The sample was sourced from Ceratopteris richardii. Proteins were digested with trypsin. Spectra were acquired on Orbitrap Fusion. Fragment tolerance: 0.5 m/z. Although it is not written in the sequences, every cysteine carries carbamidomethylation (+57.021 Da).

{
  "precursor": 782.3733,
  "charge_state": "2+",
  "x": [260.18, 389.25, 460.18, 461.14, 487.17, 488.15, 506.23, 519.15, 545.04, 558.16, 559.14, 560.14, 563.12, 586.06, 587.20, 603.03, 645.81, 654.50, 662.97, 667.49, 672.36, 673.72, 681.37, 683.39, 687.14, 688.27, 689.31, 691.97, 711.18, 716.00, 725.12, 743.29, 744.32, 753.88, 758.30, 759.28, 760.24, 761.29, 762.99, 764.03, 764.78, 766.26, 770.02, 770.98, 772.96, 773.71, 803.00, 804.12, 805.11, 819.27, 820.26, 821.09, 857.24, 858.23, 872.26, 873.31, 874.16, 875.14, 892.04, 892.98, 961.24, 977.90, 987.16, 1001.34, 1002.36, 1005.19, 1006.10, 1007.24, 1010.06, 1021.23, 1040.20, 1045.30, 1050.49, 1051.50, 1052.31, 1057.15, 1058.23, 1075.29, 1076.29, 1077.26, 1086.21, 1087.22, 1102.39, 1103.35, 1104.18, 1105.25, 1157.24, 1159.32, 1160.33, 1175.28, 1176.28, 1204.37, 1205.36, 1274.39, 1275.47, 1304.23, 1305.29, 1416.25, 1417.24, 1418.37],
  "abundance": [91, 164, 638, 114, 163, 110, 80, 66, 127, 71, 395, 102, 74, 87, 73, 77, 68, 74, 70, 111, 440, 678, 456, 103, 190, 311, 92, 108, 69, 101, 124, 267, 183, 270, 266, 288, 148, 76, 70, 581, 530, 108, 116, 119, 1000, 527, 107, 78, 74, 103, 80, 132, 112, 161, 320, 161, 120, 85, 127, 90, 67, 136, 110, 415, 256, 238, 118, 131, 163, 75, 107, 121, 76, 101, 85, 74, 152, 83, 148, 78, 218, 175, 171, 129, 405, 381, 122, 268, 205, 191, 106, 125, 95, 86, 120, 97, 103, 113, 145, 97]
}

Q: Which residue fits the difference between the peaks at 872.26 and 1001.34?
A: A difference of 129.08 is observed; it matches glutamate (E), residue mass 129.04.

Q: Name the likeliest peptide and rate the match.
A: DSSDGTEEALVAELK - 0.99

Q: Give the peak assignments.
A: y4 460.18, y5 559.14, y6 672.36, y7 743.29, y8 872.26, y9 1001.34, y10 1102.39, y11 1159.32, y12 1274.39, y13++ 681.37, b6 563.12, b7 691.97, b8 821.09, b9 892.04, b10 1005.19, b11 1104.18, b12 1175.28, b6-H2O 545.04, b8-H2O 803.00, b10-H2O 987.16, b11-H2O 1086.21, b12-H2O 1157.24, a11 1076.29, p-H2O++ 772.96, y4 M+1 461.14, y5 M+1 560.14, y8 M+1 873.31, b9 M+1 892.98, y9 M+1 1002.36, b10 M+1 1006.10, b11-H2O M+1 1087.22, y10 M+1 1103.35, y11 M+1 1160.33, b12 M+1 1176.28

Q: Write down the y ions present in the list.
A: y4, y5, y6, y7, y8, y9, y10, y11, y12 and y13.